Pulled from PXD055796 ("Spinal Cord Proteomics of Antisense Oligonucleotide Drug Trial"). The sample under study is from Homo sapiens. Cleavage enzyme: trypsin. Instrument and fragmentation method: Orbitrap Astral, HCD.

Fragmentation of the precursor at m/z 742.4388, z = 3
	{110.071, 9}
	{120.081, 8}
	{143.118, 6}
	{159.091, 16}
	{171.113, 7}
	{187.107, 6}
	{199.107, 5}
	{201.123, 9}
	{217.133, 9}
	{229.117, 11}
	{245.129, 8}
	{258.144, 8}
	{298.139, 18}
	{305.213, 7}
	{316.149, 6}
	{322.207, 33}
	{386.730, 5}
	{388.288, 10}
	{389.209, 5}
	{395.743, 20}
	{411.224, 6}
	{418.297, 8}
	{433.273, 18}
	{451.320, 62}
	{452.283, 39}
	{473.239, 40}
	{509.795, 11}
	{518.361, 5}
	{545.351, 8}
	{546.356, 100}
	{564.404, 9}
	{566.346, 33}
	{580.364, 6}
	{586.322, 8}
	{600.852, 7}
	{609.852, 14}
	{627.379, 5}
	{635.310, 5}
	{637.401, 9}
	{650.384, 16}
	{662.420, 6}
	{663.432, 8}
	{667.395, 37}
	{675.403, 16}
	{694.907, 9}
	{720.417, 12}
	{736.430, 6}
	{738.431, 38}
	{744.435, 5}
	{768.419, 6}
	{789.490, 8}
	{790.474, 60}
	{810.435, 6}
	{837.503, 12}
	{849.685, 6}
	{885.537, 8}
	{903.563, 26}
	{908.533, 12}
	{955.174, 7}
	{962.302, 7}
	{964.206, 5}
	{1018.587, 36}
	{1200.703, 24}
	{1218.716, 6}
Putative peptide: [TMTpro]-QLPFIDISVAVATDK[TMTpro]
Est. probability: 99%
Close rivals: none
Calculated monoisotopic mass: 2224.2964 Da
Intensity explained: 65%
Bond coverage: 12 of 14
Order not shown by the fragments: P3-F4, I7-S8
Matched peaks: 451.320: y1, 566.346: y2, 667.395: y3, 738.431: y4, 837.503: y5, 908.533: y6, 433.273: b1, 546.356: b2, 790.474: b4, 903.563: b5, 1018.587: b6, 1218.716: b8, 720.417: y4-H2O, 1200.703: b8-H2O, 518.361: a2, 736.430: precursor-H2O^3, 143.118: int(VA-CO), 171.113: int(VA), 187.107: int(SV), 201.123: int(IS), 217.133: int(PF-CO), 229.117: int(ID), 245.129: int(PF), 258.144: int(SVA), 298.139: int(DIS-H2O), 316.149: int(DIS), 473.239: int(PFID), 586.322: int(PFIDI), 120.081: immonium F, 305.213: cleaved tag